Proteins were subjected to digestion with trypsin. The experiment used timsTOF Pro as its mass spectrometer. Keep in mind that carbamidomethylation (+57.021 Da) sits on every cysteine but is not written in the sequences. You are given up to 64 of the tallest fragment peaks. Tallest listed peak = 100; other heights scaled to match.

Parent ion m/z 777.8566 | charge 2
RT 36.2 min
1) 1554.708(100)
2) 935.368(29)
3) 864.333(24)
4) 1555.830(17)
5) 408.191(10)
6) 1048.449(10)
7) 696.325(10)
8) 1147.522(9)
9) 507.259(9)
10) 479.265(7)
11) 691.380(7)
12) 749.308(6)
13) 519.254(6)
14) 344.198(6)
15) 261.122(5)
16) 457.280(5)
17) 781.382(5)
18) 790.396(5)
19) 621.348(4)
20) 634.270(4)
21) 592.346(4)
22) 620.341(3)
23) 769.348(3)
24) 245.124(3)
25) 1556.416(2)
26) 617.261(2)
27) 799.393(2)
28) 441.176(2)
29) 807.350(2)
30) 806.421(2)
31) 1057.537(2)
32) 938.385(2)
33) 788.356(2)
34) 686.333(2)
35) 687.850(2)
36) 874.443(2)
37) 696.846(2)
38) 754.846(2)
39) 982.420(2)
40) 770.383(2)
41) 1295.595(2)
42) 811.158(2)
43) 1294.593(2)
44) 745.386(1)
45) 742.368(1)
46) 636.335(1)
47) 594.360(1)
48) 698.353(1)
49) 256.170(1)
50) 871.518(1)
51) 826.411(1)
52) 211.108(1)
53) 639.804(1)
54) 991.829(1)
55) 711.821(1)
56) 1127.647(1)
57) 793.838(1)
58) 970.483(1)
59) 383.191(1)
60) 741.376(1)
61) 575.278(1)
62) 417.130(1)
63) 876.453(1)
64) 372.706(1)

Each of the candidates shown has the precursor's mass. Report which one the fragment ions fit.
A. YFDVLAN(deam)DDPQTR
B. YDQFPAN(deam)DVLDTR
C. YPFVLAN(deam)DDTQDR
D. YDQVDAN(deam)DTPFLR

Answer: C
Matched b and y fragment ions: 1 for A, 1 for B, 15 for C and 1 for D.

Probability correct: 0.99
Assigned peaks: precursor+ at 1554.708, y8+ at 935.368, y7+ at 864.333, b3+ at 408.191, y9+ at 1048.449, y12++ at 696.325, y10+ at 1147.522, b4+ at 507.259, a4+ at 479.265, b6+ at 691.380, y6+ at 749.308, y4+ at 519.254, int. PFV at 344.198, b2+ at 261.122, int. PFVL at 457.280, y5+ at 634.270, a5+ at 592.346, b5+ at 620.341, precursor-NH3++ at 769.348, y5-NH3+ at 617.261, b7+ at 806.421, y11+ M+1 at 1295.595, y11+ at 1294.593